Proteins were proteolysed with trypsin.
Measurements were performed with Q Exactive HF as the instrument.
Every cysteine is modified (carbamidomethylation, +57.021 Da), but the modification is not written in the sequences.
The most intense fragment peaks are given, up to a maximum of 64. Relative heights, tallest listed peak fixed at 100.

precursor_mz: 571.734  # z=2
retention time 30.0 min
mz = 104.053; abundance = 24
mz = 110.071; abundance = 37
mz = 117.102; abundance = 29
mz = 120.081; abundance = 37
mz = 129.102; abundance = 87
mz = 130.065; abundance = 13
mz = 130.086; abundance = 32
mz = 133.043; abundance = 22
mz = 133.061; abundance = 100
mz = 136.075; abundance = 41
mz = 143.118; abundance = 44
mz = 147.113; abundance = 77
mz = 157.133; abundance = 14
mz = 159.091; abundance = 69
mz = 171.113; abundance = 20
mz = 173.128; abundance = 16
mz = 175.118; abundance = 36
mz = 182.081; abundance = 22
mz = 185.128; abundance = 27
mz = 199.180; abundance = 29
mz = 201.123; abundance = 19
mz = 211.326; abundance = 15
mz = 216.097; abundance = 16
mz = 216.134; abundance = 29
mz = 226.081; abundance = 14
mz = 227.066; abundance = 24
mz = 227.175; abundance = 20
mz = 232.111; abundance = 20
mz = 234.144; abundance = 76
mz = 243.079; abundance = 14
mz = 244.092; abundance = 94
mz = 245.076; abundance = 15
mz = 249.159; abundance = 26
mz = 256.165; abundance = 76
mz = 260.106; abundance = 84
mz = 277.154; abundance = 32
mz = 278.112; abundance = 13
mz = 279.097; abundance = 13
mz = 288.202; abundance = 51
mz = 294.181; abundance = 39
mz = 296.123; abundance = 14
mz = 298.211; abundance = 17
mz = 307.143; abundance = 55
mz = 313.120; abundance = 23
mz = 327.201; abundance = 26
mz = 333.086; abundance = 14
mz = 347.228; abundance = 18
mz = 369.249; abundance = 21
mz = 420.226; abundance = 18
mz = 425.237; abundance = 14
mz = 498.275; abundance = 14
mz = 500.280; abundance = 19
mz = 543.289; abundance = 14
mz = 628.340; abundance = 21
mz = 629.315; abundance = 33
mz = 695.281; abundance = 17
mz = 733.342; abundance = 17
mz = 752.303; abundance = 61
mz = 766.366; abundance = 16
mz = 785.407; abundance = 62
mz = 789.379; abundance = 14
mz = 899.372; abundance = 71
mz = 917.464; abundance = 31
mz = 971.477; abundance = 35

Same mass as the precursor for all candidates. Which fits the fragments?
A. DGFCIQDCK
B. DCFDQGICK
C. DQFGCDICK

The answer is DQFGCDICK, option C.

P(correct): 0.99
Explained peaks: 147.113 y1, 307.143 y2, 420.226 y3, 695.281 y5, 752.303 y6, 899.372 y7, 244.092 b2, 129.102 y1-H2O, 130.086 y1-NH3, 226.081 b2-H2O, 227.066 b2-NH3, 216.097 a2, 333.086 internal GCD, 120.081 imm F, 133.043 imm C(cam)